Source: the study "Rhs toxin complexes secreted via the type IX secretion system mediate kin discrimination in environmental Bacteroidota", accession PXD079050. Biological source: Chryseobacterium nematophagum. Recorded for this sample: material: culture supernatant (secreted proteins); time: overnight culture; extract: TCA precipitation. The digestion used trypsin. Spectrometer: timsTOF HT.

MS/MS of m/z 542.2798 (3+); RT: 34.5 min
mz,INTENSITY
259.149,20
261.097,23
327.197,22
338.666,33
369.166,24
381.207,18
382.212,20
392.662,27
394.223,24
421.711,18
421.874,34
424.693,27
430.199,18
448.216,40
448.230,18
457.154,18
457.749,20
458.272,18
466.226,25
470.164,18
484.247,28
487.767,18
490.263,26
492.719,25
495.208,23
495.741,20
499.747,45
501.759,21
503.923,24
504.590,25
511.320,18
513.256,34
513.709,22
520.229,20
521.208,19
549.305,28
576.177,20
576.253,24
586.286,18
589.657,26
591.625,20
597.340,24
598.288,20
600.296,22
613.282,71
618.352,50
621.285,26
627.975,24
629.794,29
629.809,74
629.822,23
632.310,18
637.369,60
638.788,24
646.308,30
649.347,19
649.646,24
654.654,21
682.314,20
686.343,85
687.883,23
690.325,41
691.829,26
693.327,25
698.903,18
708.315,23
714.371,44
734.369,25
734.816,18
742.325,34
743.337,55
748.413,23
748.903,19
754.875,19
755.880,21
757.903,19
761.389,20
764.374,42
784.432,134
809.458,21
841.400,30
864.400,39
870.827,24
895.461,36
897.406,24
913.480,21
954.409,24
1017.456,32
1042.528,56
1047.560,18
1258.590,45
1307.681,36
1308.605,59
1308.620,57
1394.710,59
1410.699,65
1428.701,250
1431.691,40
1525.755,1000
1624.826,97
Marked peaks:
  381.207 y3
  448.230 y7-H2O++
  513.256 y8-NH3++
  586.286 y9++
  613.282 PGISEE internal
  621.285 y10-NH3++
  629.794 y10++
  637.369 y5
  686.343 y11++
  754.875 y13-NH3++
  784.432 y6
  841.400 b8
  895.461 y7-H2O
  913.480 y7
  1042.528 y8
  1258.590 y10
  1410.699 y12-H2O
  1428.701 y12
  1525.755 y13
  1624.826 precursor
Proposed peptide: VPGISEEEFQKYAK
Estimated confidence: 99%
Modified residues: none
Calculated monoisotopic mass: 1623.8144 Da
Precursor mass error: +1.9 ppm
Matched intensity: 49%
Backbone bonds with an ion: 10 of 13
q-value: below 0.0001